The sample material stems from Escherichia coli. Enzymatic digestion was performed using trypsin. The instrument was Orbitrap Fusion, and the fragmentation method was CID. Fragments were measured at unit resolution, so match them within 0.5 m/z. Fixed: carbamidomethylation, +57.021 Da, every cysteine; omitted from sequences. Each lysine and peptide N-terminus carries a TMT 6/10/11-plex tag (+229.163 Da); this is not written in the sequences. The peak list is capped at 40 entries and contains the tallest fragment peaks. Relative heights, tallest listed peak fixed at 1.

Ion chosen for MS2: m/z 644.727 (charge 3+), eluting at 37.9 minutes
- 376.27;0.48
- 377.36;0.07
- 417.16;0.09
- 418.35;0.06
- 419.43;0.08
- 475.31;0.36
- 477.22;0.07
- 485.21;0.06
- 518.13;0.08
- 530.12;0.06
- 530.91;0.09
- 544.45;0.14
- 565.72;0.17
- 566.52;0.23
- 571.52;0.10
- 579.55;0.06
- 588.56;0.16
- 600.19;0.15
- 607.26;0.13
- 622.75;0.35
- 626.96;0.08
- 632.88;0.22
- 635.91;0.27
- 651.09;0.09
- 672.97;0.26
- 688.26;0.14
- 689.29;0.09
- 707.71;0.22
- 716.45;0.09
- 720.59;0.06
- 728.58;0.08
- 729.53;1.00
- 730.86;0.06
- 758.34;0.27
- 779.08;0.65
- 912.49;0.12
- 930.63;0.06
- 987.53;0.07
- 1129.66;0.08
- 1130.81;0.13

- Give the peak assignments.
  376.27: y1
475.31: y2
588.56: y3
716.45: y4
688.26: y11^2
987.53: b8
672.97: b11^2
729.53: b12^2
779.08: b13^2
485.21: b8-H2O^2
720.59: b12-H2O^2
571.52: y8-H2O^2 or y3-NH3
377.36: y1 13C

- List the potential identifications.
  TVQGASTLTQQLVK (99%)

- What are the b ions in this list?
  b8, b11, b12 and b13.

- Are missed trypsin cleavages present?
  There are none.